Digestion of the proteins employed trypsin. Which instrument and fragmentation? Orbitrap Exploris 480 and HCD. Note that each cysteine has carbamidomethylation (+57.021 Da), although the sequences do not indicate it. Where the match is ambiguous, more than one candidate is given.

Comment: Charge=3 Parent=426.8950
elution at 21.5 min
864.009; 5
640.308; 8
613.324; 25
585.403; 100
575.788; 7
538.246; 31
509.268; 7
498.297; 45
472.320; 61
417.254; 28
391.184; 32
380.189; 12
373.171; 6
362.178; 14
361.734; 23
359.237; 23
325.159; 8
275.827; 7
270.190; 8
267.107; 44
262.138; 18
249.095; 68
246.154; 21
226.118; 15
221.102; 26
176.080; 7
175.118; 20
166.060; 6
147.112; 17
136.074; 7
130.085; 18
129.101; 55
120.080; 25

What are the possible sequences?
RLLDDKFEDK (secure)

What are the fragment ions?
120.080 imm F
129.101 y1-18
130.085 y1-17
147.112 y1
262.138 y2
270.190 b2
325.159 y5-17^2+
373.171 y3-18
498.297 b4
509.268 b8^2+
538.246 y4
613.324 b5
Further peaks fit a co-eluting peptide: EHLLLAR (2+), giving y1 175.118, y2 246.154, b2 267.107, y3 359.237, b3 380.189, y4 472.320, y5 585.403